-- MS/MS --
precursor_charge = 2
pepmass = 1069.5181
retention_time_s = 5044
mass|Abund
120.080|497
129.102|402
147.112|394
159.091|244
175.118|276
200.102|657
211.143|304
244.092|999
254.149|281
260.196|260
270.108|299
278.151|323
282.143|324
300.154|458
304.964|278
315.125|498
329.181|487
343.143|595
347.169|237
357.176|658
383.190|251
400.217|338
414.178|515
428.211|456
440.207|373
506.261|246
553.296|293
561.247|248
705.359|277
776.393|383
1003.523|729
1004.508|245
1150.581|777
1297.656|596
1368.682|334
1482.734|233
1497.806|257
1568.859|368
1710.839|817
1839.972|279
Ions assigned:
mz,ion
244.092,b3
1710.839,y16
1150.581,y11
1003.523,y10
357.176,b4
200.102,internal AQ
1297.656,y12
343.143,internal PMN
414.178,internal APMN
120.080,immonium F
329.181,a4
300.154,internal DLA
428.211,b5
129.102,y1-H2O
147.112,y1
776.393,y7
400.217,a5
1368.682,y13
278.151,y2
705.359,y6
561.247,internal PMNAF
506.261,y4
1482.734,y14
Top candidate: AGDLAPMNAFFGGLAAQEVMK (near certain)
PTMs: none
Calculated monoisotopic mass: 2137.0336 Da
Precursor error: -5.6 ppm
Explained intensity: 69%
Cleavages seen: 13 of 20
Protein: Ubiquitin-like modifier-activating enzyme 1 Y (Uba1y, P31254)
Residues: 390-410
Organism: Mus musculus
Neutral mass: 2137.022 Da

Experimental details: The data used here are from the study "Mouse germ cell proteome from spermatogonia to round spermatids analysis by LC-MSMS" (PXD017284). Sample origin: Mus musculus. Conditions of this sample: material: male germ cells; fraction: fraction 5. The protein sample was treated with trypsin for digestion. MS/MS on Q Exactive HF, fragmentation by HCD.